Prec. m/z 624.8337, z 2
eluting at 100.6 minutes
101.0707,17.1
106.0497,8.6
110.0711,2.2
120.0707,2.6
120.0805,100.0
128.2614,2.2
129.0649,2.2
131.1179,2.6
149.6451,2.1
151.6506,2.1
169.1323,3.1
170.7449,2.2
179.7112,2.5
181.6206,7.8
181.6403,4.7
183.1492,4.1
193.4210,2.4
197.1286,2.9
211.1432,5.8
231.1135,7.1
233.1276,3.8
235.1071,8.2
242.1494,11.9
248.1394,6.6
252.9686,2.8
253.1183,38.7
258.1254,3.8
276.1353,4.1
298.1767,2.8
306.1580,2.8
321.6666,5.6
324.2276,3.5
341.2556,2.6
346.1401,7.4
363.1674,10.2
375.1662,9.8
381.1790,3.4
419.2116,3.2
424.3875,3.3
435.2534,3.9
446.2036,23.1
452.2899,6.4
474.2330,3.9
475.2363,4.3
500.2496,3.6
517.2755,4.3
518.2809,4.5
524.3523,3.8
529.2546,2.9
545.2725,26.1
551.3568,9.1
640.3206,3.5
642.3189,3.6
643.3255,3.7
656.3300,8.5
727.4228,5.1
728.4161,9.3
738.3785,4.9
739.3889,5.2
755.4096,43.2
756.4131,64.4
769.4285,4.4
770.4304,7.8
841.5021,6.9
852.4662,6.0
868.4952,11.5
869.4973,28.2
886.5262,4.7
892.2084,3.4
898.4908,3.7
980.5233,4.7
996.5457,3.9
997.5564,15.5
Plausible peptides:
- VPYNAPLIQFS, confident
PTMs: none
Formula: C60H89N13O16
Calculated monoisotopic mass: 1247.6550 Da
Precursor error: -1.7 ppm
Share of listed intensity explained: 55%
Backbone bonds with an ion: 8 of 10
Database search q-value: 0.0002
Neutral mass: 1247.653 Da
Peptide ends: one end was not made by the enzyme
Order not shown by the fragments: V1-P2, Y3-N4
Assignments: 101.0707 is imm Q, 106.0497 is y1, 120.0805 is imm F, 169.1323 is a2, 183.1492 is int. PL-CO, 197.1286 is b2, 211.1432 is int. PL, 235.1071 is y2-H2O, 242.1494 is int. IQ, 248.1394 is int. QF-CO, 253.1183 is y2, 276.1353 is int. QF, 324.2276 is int. PLI, 363.1674 is y3-H2O, 375.1662 is int. PYN, 381.1790 is y3, 446.2036 is int. PYNA, 452.2899 is int. PLIQ, 474.2330 is b4, 517.2755 is a5, 545.2725 is b5, 642.3189 is b6, 738.3785 is b7-NH3, 755.4096 is b7, 868.4952 is b8, 996.5457 is b9

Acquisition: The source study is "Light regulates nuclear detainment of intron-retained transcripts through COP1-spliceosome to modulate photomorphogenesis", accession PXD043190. Sample origin: Arabidopsis thaliana. Sample conditions: genotype: DCS2 overexpression (YFP tag); treatment: immunoprecipitation bait DCS2 (YFP tag). Digestion protease: trypsin. MS instrument: Orbitrap Fusion | fragmentation: HCD.